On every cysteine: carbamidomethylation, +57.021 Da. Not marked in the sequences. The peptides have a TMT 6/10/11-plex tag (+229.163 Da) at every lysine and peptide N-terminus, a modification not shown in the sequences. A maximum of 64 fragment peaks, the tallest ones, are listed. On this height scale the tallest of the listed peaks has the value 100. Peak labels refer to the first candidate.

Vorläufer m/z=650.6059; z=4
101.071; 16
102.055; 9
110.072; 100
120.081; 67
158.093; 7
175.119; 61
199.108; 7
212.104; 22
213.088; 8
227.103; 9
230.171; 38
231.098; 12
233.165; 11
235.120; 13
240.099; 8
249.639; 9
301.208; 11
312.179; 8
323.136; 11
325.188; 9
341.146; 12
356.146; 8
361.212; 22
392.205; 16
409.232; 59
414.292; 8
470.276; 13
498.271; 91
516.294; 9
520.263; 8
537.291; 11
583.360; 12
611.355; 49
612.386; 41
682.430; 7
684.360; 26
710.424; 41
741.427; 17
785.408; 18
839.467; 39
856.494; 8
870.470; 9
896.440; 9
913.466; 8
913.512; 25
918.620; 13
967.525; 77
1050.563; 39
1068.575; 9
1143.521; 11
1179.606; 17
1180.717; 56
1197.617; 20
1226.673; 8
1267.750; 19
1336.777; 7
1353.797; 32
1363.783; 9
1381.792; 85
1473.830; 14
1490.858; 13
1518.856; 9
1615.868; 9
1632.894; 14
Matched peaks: 175.119 is y1+ +R; 612.386 is y5+; 741.427 is y6+ +E; 870.470 is y7+ +E; 967.525 is y8+ +P; 301.208 is b1+ +A; 414.292 is b2+ +I; 918.620 is b4+ +FK; 1180.717 is b6+ +FD; 1267.750 is b7+ +S; 1381.792 is b8+ +N; 1518.856 is b9+ +H; 1632.894 is b10+ +N; 158.093 is y1-NH3+; 1363.783 is b8-H2O+; 1615.868 is b10-NH3+; 1353.797 is a8+; 1490.858 is a9+; 199.108 is PE-CO internal; 212.104 is NP internal; 227.103 is PE internal; 323.136 is NPE-H2O internal; 325.188 is PNI internal; 341.146 is NPE internal; 356.146 is PEE internal; 102.055 is imm(E); 110.072 is imm(H); 120.081 is imm(F); 230.171 is tag ion
Best match: AIFKFDSNHNPEEPNIIR (confidence 99%)
Modifications: only the fixed ones
Formula: C112[13C]8H185N29[15N]2O33
Matched intensity: 53%
Backbone bonds with an ion: 12 of 17
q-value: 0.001

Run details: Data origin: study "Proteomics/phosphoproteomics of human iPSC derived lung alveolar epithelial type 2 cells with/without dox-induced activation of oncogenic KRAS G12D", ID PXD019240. Sample origin: Homo sapiens. Sample details: strain: iPSC line with NKX2-1 GFP and SFTPC tdTomato reporters; material: iPSC-derived alveolar epithelial type 2 cells; genotype: doxycycline-inducible KRAS G12D in AAVS1; extract: whole proteome; tmt mix: doxycycline vs vehicle. Digestion: trypsin. The experiment used Q Exactive HF-X as its mass spectrometer. Charge deconvolution was applied to those fragments whose charge was readable.